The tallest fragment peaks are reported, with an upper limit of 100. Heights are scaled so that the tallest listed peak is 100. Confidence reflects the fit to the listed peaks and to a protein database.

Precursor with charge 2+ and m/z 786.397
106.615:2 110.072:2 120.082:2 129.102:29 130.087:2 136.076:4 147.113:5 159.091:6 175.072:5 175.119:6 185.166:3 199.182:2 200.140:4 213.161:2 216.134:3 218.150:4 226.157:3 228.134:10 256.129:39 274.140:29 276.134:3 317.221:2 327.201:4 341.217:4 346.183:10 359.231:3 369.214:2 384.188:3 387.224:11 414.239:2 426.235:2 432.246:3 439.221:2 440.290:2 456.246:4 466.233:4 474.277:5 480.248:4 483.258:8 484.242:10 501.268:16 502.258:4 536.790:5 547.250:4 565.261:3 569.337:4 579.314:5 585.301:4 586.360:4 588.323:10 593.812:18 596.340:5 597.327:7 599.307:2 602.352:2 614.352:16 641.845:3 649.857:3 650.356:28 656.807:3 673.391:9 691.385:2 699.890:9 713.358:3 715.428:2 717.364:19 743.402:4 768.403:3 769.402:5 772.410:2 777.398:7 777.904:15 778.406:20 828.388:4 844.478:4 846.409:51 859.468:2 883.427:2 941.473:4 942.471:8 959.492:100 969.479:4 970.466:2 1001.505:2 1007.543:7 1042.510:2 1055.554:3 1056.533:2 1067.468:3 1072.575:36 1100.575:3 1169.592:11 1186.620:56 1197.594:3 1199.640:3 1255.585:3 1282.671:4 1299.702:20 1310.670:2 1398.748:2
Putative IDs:
1. EGSKYYELAVDVAK, fairly confident
Formula: C71H110N16O24 | Theoretical neutral mass: 1570.7879 Da | Intensity explained: 12% | Cleavages seen: 9 of 13 | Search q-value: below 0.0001 | Species: Cellulophaga lytica
Annotated peaks:
m/z 129.10: y1-H2O+
m/z 130.09: y1-NH3+
m/z 136.08: imm Y
m/z 147.11: y1+
m/z 200.14: y2-H2O+
m/z 218.15: y2+
m/z 317.22: y3+
m/z 384.19: b4-H2O+
m/z 414.24: y4-H2O+
m/z 432.25: y4+
m/z 547.25: b5-H2O+
m/z 565.26: b5+
m/z 602.35: y6+
m/z 649.86: y11++
m/z 713.36: b13++
m/z 715.43: y7+
m/z 777.40: p-H2O++
m/z 844.48: y8+
m/z 970.47: b8+
m/z 1007.54: y9+
m/z 1255.59: b11+

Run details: Organisms in this study: Cellulophaga lytica and Pseudosulfitobacter pseudonitzschiae. Sample conditions: material: cells from agar colonies; medium: RMAR agar (1.2% agar). Peptides were produced with trypsin as the protease. The fragmentation method was HCD, and the measurements were made on Orbitrap Exploris 480.